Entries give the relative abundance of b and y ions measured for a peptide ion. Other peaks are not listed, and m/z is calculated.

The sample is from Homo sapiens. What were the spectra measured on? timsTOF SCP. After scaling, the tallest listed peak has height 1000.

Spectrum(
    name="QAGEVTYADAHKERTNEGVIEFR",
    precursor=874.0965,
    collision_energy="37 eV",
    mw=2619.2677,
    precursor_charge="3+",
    msms=[(200.103, 294, "b2"), (257.124, 269, "b3"), (322.187, 878, "y2"), (386.167, 655, "b4"), (451.230, 427, "y3"), (485.235, 381, "b5"), (564.314, 117, "y4"), (586.283, 289, "b6"), (610.823, 371, "y10^2+"), (663.382, 305, "y5"), (675.344, 365, "y11^2+"), (720.404, 376, "y6"), (739.392, 625, "y12^2+"), (749.346, 279, "b7"), (778.876, 381, "b14^2+"), (807.921, 447, "y13^2+"), (820.384, 122, "b8"), (843.440, 1000, "y14^2+"), (849.446, 183, "y7"), (900.953, 188, "y15^2+"), (935.411, 51, "b9"), (936.472, 508, "y16^2+"), (963.489, 178, "y8"), (979.454, 173, "b18^2+"), (1018.003, 411, "y17^2+"), (1064.537, 157, "y9"), (1068.527, 228, "y18^2+"), (1118.061, 274, "y19^2+"), (1150.051, 249, "b21^2+"), (1182.583, 279, "y20^2+"), (1211.093, 223, "y21^2+"), (1246.612, 51, "y22^2+")]
)

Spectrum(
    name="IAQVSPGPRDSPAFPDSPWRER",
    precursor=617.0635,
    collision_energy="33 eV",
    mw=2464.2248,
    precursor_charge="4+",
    msms=[(304.162, 388, "y2"), (313.187, 453, "b3"), (323.675, 712, "y4^2+"), (372.201, 597, "y5^2+"), (412.255, 763, "b4"), (415.717, 1000, "y6^2+"), (460.263, 727, "y3"), (521.757, 532, "y8^2+"), (595.291, 345, "y9^2+"), (596.340, 388, "b6"), (603.317, 417, "b12^2+"), (630.810, 583, "y10^2+"), (679.336, 302, "y11^2+"), (722.852, 475, "y12^2+"), (743.395, 604, "y5"), (750.414, 273, "b8"), (760.896, 65, "b15^2+"), (780.365, 540, "y13^2+"), (830.427, 396, "y6"), (858.416, 827, "y14^2+"), (906.942, 374, "y15^2+"), (945.454, 266, "y7"), (1027.496, 547, "y18^2+"), (1042.506, 194, "y8")]
)

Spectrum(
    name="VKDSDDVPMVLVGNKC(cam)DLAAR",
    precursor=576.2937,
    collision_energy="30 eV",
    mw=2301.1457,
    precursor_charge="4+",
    msms=[(317.193, 335, "y3"), (330.645, 347, "b6^2+"), (343.198, 124, "b3"), (417.219, 424, "y7^2+"), (430.230, 412, "b4"), (430.277, 712, "y4"), (474.240, 335, "y8^2+"), (494.226, 347, "b9^2+"), (502.751, 477, "y9^2+"), (545.257, 259, "b5"), (545.304, 477, "y5"), (552.285, 559, "y10^2+"), (600.302, 453, "b11^2+"), (608.827, 1000, "y11^2+"), (658.361, 471, "y12^2+"), (660.284, 453, "b6"), (705.335, 347, "y6"), (759.352, 371, "b7"), (772.408, 488, "y14^2+"), (833.430, 271, "y7"), (947.473, 282, "y8"), (987.445, 241, "b9"), (1004.494, 347, "y9")]
)

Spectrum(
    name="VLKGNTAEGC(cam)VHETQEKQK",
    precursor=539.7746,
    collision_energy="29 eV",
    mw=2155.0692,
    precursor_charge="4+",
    msms=[(307.187, 467, "b6^2+"), (398.276, 60, "b4"), (403.266, 683, "y3"), (407.227, 437, "b8^2+"), (512.319, 234, "b5"), (514.262, 455, "y8^2+"), (532.309, 270, "y4"), (613.367, 407, "b6"), (643.812, 270, "y10^2+"), (660.367, 389, "y5"), (672.322, 509, "y11^2+"), (736.844, 1000, "y12^2+"), (761.415, 251, "y6"), (772.362, 383, "y13^2+"), (822.886, 353, "y14^2+"), (890.458, 329, "y7"), (908.418, 198, "y16^2+"), (1027.517, 449, "y8")]
)

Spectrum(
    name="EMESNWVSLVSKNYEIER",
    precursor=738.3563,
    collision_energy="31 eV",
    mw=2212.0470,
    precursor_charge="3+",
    msms=[(261.090, 438, "b2"), (355.179, 405, "y5^2+"), (390.133, 719, "b3"), (417.246, 281, "y3"), (476.248, 471, "y7^2+"), (519.764, 744, "y8^2+"), (546.288, 554, "y4"), (569.299, 562, "y9^2+"), (625.841, 413, "y10^2+"), (669.357, 355, "y11^2+"), (709.352, 380, "y5"), (718.891, 1000, "y12^2+"), (777.287, 620, "b6"), (811.930, 735, "y13^2+"), (823.394, 686, "y6"), (834.390, 604, "b14^2+"), (912.468, 827, "y15^2+"), (951.489, 240, "y7"), (976.989, 711, "y16^2+"), (1038.521, 182, "y8"), (1137.590, 372, "y9"), (1337.706, 74, "y11")]
)